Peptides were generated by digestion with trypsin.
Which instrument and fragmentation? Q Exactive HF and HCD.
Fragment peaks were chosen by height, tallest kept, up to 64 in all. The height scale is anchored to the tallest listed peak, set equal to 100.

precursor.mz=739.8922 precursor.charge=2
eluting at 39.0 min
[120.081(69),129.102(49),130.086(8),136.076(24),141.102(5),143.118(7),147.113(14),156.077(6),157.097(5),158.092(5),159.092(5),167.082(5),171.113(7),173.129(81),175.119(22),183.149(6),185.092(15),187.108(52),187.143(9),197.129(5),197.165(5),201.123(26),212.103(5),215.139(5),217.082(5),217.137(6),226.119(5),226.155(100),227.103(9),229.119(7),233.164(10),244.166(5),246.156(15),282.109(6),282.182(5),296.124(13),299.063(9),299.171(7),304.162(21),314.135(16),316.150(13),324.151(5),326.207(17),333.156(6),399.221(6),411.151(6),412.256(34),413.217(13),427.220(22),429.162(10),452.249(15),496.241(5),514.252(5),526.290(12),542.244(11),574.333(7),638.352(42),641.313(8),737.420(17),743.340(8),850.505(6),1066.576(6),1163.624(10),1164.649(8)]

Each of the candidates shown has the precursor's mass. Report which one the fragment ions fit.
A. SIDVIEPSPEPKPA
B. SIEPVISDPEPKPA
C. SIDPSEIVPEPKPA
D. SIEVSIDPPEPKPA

C
Matched b and y ion counts: 6 for A, 6 for B, 9 for C and 4 for D.

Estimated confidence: confident
Explained peaks: a2 at 173.129, y2 at 187.108, b2 at 201.123, int(PSE-H2O) at 296.124, int(PSE) at 314.135, b3 at 316.150, y4 at 412.256, int(PSEI) at 427.220, int(DPSE) at 429.162, int(PEPK) at 452.249, int(PSEIV) at 526.290, y6 at 638.352, y7 at 737.420, y8 at 850.505, y10 at 1066.576, y11 at 1163.624